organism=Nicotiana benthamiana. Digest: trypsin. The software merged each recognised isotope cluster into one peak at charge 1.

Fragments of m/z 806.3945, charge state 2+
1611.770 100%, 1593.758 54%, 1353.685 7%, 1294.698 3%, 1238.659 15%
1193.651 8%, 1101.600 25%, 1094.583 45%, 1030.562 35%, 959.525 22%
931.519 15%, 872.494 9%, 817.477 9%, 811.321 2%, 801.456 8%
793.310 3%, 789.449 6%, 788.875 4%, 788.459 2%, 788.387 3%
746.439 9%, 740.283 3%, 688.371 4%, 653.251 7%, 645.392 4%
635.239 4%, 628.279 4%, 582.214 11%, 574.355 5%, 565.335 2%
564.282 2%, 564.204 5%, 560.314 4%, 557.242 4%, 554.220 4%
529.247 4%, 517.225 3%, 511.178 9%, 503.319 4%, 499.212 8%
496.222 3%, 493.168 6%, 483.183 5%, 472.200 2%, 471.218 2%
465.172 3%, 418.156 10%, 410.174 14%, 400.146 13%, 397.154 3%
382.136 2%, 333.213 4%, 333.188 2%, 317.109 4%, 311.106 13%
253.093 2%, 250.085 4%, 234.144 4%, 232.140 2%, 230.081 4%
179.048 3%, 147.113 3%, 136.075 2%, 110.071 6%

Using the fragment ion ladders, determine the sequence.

A neutral mass of 1610.774 Da follows from the precursor at m/z 806.3945 with charge 2+.

y series | from C-terminus | start H2O + H+ (19.018):
y2 232.140: +213.122 = a gap that may be G + R, or N + V (this step gives no order)
y3 333.188: +101.048 = T
y5 560.314: +227.126 = a gap that may be A + R, or L/I + N, or Q + V (this step gives no order)
y6 688.371: +128.057 = Q
y7 801.456: +113.085 = L/I
y8 872.494: +71.038 = A
y9 959.525: +87.031 = S
y10 1030.562: +71.037 = A
y11 1101.600: +71.038 = A
y12 1238.659: +137.059 = H
y13 1353.685: +115.026 = D
Last y -> MH+ (whole peptide): 258.10 = a gap consistent with E + E

b ions in order from the N-terminus, measured from a proton (1.007):
b? 511.178: +510.171 = a gap, not read here
b? 582.214: +71.036 = A
b? 653.251: +71.037 = A
b? 740.283: +87.032 = S
b? 811.321: +71.038 = A

Reading, N- to C-terminus: <258.10>DHAASALQ<227.126>T<213.122> (unresolved stretches are given as masses). Each L may be isoleucine.

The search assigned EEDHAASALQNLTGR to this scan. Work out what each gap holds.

EE weighs 258.085, for the gap of 258.10.
NL weighs 227.127, for the gap of 227.126.
GR weighs 213.123, for the gap of 213.122.
Calculated mass 1610.765 Da; observed 1610.774 Da.

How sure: fairly high
Marked peaks: 110.071 imm. H, 232.140 y2, 333.188 y3, 382.136 EDH internal, 397.154 b8-H2O++, 483.183 a4, 493.168 b4-H2O, 511.178 b4, 554.220 a5, 560.314 y5, 564.204 b5-H2O, 582.214 b5, 635.239 b6-H2O, 653.251 b6, 688.371 y6, 740.283 b7, 793.310 b8-H2O, 801.456 y7, 811.321 b8, 872.494 y8, 959.525 y9, 1030.562 y10, 1101.600 y11, 1238.659 y12, 1353.685 y13, 1611.770 prec